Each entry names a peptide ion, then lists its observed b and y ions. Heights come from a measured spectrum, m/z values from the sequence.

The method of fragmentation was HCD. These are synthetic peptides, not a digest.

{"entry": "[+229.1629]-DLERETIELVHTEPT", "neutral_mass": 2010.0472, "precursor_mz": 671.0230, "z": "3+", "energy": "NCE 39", "mz": [120.066, 217.118, 345.197, 372.216, 436.737, 458.281, 487.261, 543.803, 587.324, 608.325, 664.867, 714.401, 782.930, 1215.642, 1328.726, 1427.794], "I": [80, 949, 110, 40, 30, 30, 50, 80, 60, 999, 759, 390, 30, 90, 70, 40], "ion": ["y(1)+", "y(2)+", "b(1)+", "b(4)++", "b(5)++", "b(2)+", "b(6)++", "b(7)++", "b(3)+", "b(8)++", "b(9)++", "b(10)++", "b(11)++", "b(8)+", "b(9)+", "b(10)+"]}

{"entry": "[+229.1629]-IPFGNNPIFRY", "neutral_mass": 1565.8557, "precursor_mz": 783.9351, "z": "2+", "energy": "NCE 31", "mz": [338.182, 343.254, 587.375, 612.812, 693.398, 695.388, 758.440, 809.430, 872.483, 923.473, 980.495, 1082.620, 1127.563, 1224.616], "I": [10, 549, 20, 70, 50, 50, 20, 20, 80, 10, 40, 20, 40, 999], "ion": ["y(2)+", "b(1)+", "b(3)+", "y(10)++", "b(10)++", "y(5)+", "b(5)+", "y(6)+", "b(6)+", "y(7)+", "y(8)+", "b(8)+", "y(9)+", "y(10)+"]}

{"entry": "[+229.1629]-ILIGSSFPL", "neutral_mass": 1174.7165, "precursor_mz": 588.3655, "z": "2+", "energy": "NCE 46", "mz": [229.155, 343.254, 456.338, 569.422, 626.444, 713.476, 800.508], "I": [999, 589, 729, 250, 240, 210, 70], "ion": ["y(2)+", "b(1)+", "b(2)+", "b(3)+", "b(4)+", "b(5)+", "b(6)+"]}